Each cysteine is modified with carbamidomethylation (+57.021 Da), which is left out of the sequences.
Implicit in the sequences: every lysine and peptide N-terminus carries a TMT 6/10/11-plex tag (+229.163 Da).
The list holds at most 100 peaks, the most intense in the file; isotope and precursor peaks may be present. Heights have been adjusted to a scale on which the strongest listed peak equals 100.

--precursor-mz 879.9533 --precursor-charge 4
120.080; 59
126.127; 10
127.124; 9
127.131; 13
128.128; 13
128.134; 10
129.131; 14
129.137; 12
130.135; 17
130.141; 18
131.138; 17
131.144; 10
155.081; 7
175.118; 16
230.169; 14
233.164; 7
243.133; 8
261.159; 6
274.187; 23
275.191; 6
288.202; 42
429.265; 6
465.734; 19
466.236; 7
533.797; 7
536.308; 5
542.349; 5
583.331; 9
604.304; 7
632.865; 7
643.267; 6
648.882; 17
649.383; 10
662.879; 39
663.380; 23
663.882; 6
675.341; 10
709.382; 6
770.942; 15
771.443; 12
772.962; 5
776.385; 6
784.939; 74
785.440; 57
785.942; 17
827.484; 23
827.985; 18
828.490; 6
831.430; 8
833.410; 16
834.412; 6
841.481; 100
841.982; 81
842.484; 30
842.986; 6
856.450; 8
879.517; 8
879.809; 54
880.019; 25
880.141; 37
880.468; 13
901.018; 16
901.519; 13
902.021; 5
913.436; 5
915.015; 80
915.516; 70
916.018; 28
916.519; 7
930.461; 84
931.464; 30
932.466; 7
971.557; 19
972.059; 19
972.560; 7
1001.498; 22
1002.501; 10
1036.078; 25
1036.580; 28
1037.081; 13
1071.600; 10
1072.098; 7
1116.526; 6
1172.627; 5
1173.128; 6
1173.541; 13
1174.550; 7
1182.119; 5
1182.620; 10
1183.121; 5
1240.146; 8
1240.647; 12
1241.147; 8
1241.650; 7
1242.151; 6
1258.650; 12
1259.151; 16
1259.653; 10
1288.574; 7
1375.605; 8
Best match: AQLSQGTRPGVPFLFLEASDGDAPGTANSDLR [confident, 99%]
Modifications: only the fixed ones; Theoretical neutral mass: 3515.7848 Da; Error: -0.2 ppm; Intensity explained: 76%; Species: Mus musculus; Measured neutral mass: 3515.784 Da
Marked peaks: 120.080 [immonium F], 126.127 [reporter], 127.124 [reporter], 127.131 [reporter], 128.128 [reporter], 128.134 [reporter], 129.131 [reporter], 129.137 [reporter], 130.135 [reporter], 130.141 [reporter], 131.138 [reporter], 131.144 [reporter], 155.081 [PG internal], 175.118 [y1+], 230.169 [intact tag], 233.164 [FL-CO internal], 243.133 [LE internal], 261.159 [FL internal], 288.202 [y2+], 429.265 [b2+], 465.734 [y9++], 466.236 [y9++ M+1], 536.308 [b8++], 542.349 [b3+], 604.304 [y5+], 662.879 [b11++], 663.380 [b11++ M+1], 663.882 [b11++ M+2], 675.341 [y6+], 776.385 [y7+], 784.939 [b13++], 785.440 [b13++ M+1], 785.942 [b13++ M+2], 833.410 [y8+], 834.412 [y8+ M+1], 841.481 [b14++], 841.982 [b14++ M+1], 842.484 [b14++ M+2], 842.986 [b14++ M+3], 913.436 [y9-NH3+], 915.015 [b15++], 915.516 [b15++ M+1], 916.018 [b15++ M+2], 916.519 [b15++ M+3], 930.461 [y9+], 931.464 [y9+ M+1], 932.466 [y9+ M+2], 971.557 [b16++], 972.059 [b16++ M+1], 972.560 [b16++ M+2], 1001.498 [y10+], 1002.501 [y10+ M+1], 1036.078 [b17++], 1036.580 [b17++ M+1], 1037.081 [b17++ M+2], 1071.600 [b8+], 1116.526 [y11+], 1172.627 [b20++], 1173.128 [b20++ M+1], 1173.541 [y12+], 1174.550 [y12+ M+1], 1258.650 [b22++], 1259.151 [b22++ M+1], 1259.653 [b22++ M+2], 1288.574 [y13+], 1375.605 [y14+]

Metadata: The sample derives from Mus musculus. Conditions of this sample: strain: C57BL/6N; sex: male and female mixed in TMT set. Digestion of the proteins employed trypsin. Fragment spectra were generated by HCD and measured on Orbitrap Exploris 240.